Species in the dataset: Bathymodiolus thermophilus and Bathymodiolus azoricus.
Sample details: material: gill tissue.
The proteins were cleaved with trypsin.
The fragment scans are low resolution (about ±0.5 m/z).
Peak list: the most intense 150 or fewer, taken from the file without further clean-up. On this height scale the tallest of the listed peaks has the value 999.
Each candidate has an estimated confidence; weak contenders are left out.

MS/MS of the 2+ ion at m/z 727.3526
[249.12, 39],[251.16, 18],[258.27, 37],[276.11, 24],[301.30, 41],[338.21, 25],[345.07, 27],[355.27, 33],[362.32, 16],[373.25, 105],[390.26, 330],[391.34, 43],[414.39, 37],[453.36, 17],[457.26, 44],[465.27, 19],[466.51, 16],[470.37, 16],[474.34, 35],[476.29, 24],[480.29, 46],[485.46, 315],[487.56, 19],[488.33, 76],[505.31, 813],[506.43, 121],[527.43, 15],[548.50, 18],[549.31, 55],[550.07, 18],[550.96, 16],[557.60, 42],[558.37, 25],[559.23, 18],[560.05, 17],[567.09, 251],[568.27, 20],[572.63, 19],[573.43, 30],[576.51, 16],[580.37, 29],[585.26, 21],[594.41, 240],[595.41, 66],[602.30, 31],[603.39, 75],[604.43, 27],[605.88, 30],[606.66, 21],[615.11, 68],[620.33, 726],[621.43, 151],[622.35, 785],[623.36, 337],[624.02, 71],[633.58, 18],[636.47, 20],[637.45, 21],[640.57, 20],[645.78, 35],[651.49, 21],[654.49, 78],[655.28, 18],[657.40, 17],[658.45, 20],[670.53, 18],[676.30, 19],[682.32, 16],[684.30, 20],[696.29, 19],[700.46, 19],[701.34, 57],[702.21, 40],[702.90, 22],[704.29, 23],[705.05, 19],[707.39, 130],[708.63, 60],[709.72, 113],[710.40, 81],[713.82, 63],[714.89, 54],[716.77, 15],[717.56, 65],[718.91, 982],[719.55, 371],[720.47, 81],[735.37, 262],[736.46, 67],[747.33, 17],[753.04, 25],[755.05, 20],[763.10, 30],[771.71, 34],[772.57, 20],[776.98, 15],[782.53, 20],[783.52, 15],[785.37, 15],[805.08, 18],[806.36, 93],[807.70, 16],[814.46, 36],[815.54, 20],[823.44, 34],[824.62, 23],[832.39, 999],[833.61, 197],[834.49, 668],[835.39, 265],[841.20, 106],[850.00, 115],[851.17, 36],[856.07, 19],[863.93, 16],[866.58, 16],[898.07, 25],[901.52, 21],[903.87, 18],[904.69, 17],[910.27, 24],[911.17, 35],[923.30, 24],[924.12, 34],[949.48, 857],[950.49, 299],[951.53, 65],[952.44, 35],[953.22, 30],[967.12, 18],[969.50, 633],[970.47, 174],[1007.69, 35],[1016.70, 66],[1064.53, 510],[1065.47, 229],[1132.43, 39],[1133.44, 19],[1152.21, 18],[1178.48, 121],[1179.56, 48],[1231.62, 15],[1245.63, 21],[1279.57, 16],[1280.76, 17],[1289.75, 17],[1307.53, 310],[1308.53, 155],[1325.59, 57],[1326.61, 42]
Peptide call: [Gln->pyro-Glu]-QPLYHLVDDNEK, probability 99%
Modifications: cyclisation to pyroglutamate on the N-terminus; Calculated monoisotopic mass: 1452.6885 Da; Cleavages seen: 10 of 11; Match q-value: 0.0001; Order not fixed by the main ion series: Q1-P2
Fragment matches: 276.11 (y(2)), 390.26 (y(3)), 505.31 (y(4)), 620.33 (y(5)), 719.55 (y(6)), 832.39 (y(7)), 969.50 (y(8)), 485.46 (y(8)^2), 567.09 (y(9)^2), 1245.63 (y(10)), 622.35 (b(5)), 735.37 (b(6)), 834.49 (b(7)), 949.48 (b(8)), 1064.53 (b(9)), 1178.48 (b(10)), 1307.53 (b(11)), 258.27 (y(2)-H2O), 373.25 (y(3)-NH3), 488.33 (y(4)-NH3), 602.30 (y(5)-H2O), 701.34 (y(6)-H2O), 814.46 (y(7)-H2O), 457.26 (a(4)), 594.41 (a(5)), 707.39 (a(6)), 391.34 (y(3)+i), 506.43 (y(4)+i), 621.43 (y(5)+i), 623.36 (b(5)+i), 720.47 (y(6)+i), 736.46 (b(6)+i), 815.54 (y(7)-H2O+i), 835.39 (b(7)+i), 950.49 (b(8)+i), 970.47 (y(8)+i), 1065.47 (b(9)+i), 1179.56 (b(10)+i), 1308.53 (b(11)+i)